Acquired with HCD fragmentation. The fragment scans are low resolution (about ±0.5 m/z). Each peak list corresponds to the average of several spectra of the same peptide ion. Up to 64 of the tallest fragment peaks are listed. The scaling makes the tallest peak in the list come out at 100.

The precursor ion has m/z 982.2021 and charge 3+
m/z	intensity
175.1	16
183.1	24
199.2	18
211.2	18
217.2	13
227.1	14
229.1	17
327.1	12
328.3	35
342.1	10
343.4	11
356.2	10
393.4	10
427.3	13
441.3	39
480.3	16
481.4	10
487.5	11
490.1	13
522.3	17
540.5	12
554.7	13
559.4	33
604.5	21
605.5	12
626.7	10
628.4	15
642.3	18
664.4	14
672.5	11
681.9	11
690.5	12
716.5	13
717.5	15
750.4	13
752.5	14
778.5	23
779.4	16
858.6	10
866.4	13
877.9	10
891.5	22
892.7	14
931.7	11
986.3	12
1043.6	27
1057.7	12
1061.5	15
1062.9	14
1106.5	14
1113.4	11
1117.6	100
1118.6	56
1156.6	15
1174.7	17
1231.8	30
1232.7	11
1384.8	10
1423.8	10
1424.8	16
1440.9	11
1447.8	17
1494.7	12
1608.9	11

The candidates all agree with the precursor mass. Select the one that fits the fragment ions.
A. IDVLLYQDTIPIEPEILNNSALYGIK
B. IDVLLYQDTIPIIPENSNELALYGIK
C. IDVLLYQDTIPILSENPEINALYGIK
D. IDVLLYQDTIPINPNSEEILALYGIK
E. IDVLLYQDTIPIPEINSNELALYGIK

Chosen: C (IDVLLYQDTIPILSENPEINALYGIK). How many b and y ions does each candidate match? 12 for A, 11 for B, 16 for C, 10 for D and 10 for E.

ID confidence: very strong
Identified fragments:
mz,ion
211.2,b2-H2O
229.1,b2
328.3,b3
441.3,b4
480.3,y4
559.4,y10²⁺
664.4,y6
717.5,b6
778.5,y7
891.5,y8
892.7,y8 13C
1043.6,b9-H2O
1061.5,b9
1117.6,y10
1118.6,y10 13C
1156.6,b10-H2O
1174.7,b10
1231.8,y11
1232.7,y11 13C
1384.8,b12
1447.8,y13